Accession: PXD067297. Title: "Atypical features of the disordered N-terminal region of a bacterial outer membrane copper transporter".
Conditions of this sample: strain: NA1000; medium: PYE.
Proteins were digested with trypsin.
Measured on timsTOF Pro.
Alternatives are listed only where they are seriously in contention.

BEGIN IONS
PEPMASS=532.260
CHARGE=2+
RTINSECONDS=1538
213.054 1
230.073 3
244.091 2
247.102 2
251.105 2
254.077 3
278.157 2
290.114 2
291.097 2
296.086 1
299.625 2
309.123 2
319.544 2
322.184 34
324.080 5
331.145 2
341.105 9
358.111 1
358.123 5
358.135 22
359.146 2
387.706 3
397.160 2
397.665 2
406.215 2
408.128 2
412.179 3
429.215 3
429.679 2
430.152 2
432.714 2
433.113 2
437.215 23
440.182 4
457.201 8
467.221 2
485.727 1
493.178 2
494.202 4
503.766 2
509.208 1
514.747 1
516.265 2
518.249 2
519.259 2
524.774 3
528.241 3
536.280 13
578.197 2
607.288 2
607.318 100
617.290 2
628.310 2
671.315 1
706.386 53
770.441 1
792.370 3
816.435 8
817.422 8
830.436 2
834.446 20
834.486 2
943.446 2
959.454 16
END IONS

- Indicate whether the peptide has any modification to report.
  No modification to report.

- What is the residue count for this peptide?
  9 amino acid residues.

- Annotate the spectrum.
  213.054 b2-NH3+
230.073 b2+
244.091 DQ internal
322.184 y2+
341.105 b3-NH3+
358.135 b3+
437.215 y3+
440.182 b4-NH3+
457.201 b4+
519.259 y4-NH3+
528.241 b5+
536.280 y4+
607.318 y5+
706.386 y6+
816.435 y7-H2O+
817.422 y7-NH3+
834.446 y7+

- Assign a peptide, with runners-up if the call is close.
  NDQVAVDFR (0.99)